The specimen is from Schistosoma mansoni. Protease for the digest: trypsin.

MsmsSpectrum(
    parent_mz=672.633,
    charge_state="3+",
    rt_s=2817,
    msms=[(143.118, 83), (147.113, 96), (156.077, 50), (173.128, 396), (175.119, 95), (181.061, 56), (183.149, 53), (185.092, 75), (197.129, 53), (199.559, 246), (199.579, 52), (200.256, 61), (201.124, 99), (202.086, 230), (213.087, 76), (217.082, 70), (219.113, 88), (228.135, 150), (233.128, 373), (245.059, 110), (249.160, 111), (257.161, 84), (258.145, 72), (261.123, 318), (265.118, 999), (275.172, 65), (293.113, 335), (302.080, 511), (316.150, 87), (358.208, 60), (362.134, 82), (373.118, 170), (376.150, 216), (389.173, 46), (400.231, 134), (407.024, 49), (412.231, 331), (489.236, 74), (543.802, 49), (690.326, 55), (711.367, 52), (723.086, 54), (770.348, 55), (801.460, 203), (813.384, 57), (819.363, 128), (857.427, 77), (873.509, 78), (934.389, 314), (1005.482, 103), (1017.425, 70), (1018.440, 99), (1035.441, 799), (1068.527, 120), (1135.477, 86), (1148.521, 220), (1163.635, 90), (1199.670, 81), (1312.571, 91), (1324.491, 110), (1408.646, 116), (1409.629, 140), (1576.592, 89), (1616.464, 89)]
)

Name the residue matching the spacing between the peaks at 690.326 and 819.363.
gap=129.037; residue=glutamate (E); residue mass=129.043

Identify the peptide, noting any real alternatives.
YESIDPYLTDEYDHQK (very high)

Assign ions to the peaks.
| m/z | ion |
|---|---|
| 147.11 | y1 |
| 257.16 | y2-H2O |
| 258.15 | y2-NH3 |
| 265.12 | a2 |
| 275.17 | y2 |
| 293.11 | b2 |
| 316.15 | internal SID |
| 362.13 | b3-H2O |
| 376.15 | internal DPY |
| 412.23 | y3 |
| 489.24 | internal IDPY |
| 690.33 | y5 |
| 819.36 | y6 |
| 934.39 | y7 |
| 1017.43 | y8-H2O |
| 1035.44 | y8 |
| 1148.52 | y9 |
| 1408.65 | y11 |

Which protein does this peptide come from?
Tyrosinase_Cu-bd domain-containing protein (A0A5K4F665), residues 1031 to 1046; the same sequence is also encoded elsewhere (other genes: 1).

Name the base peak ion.
m/z 265.118 is identified as a2, representing the first 2 residues (YE), charge 1+, minus CO.

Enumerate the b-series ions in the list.
b2.

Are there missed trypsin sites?
Missed cleavages: none.